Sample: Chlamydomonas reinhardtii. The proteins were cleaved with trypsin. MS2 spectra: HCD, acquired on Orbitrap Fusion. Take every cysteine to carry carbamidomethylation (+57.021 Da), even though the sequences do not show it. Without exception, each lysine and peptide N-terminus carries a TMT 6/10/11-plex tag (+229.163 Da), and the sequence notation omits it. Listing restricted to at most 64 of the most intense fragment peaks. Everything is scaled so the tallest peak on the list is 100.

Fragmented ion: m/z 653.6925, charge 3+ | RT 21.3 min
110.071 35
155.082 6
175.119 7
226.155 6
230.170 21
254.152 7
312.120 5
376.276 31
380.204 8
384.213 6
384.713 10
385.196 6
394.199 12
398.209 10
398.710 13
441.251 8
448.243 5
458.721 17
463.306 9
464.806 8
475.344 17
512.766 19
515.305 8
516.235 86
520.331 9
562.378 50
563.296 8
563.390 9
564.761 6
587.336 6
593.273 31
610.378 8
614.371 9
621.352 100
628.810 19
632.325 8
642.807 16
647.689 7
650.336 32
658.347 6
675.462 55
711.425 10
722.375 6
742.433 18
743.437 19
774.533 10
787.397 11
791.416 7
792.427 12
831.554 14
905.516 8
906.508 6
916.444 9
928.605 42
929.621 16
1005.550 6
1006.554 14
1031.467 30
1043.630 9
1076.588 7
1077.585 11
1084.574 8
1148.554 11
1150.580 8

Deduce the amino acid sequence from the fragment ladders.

At charge 3+, a precursor m/z of 653.6925 gives a neutral mass of 1958.056 Da.

The y series is read from the C-terminus and starts from water plus a proton (19.018):
y1 376.276: +357.258 = K(+229.16)
y2 475.344: +99.068 = V
y3 562.378: +87.034 = S
y4 675.462: +113.084 = L/I
y5 774.533: +99.071 = V
y6 831.554: +57.021 = G
y7 928.605: +97.051 = P
y8 1043.630: +115.025 = D
Last y -> MH+ (whole peptide): 915.43 = an open gap

Series: b; read from: N-terminus; start: a proton (1.007):
b(n) 650.336: +649.329 = an open gap
b(n) 787.397: +137.061 = H
b(n) 916.444: +129.047 = E
b(n) 1031.467: +115.023 = D

So far the sequence reads [gap 649.329]HEDPGVLSVK, with masses in place of the unread parts. Read L as L or I.

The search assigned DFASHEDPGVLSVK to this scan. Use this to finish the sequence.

649.329 Da is (+229.16)-DFAS, whose residues add up to 649.327.
The whole peptide comes to 1958.051 Da, against 1958.056 measured.

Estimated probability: 0.99
Fragment assignments: 110.071 [immonium H]; 155.082 [internal-PG]; 230.170 [intact tag]; 254.152 [internal-PGV]; 376.276 [y_1]; 385.196 [b_5-18(2+)]; 394.199 [b_5(2+)]; 458.721 [b_6(2+)]; 464.806 [y_7(2+)]; 475.344 [y_2]; 516.235 [b_7(2+)]; 562.378 [y_3]; 564.761 [b_8(2+)]; 593.273 [b_9(2+)]; 632.325 [b_4-18]; 642.807 [b_10(2+)]; 647.689 [precursor-18(3+)]; 650.336 [b_4]; 675.462 [y_4]; 774.533 [y_5]; 787.397 [b_5]; 831.554 [y_6]; 916.444 [b_6]; 928.605 [y_7]; 1031.467 [b_7]; 1043.630 [y_8]